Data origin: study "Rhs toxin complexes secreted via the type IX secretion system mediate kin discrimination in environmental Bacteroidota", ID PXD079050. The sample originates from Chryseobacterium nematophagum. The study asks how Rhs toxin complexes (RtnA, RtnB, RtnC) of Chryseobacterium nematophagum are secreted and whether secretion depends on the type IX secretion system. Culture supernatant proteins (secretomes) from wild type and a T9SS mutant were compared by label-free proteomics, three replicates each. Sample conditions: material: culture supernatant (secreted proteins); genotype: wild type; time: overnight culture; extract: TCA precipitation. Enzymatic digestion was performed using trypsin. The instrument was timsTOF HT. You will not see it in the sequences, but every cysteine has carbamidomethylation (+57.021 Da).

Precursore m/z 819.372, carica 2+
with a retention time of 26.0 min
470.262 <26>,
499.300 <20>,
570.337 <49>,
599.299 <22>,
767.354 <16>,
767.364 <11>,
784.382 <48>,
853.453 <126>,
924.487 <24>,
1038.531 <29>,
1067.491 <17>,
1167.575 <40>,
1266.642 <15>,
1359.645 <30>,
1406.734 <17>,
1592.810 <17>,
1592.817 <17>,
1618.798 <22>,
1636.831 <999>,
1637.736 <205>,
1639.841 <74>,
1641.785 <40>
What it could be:
  YDYKENSALYDEK, 0.60
  anything else, 0.40
Neutral mass: 1636.729 Da
Identified fragments: 1359.65 is y_11, 1637.74 is p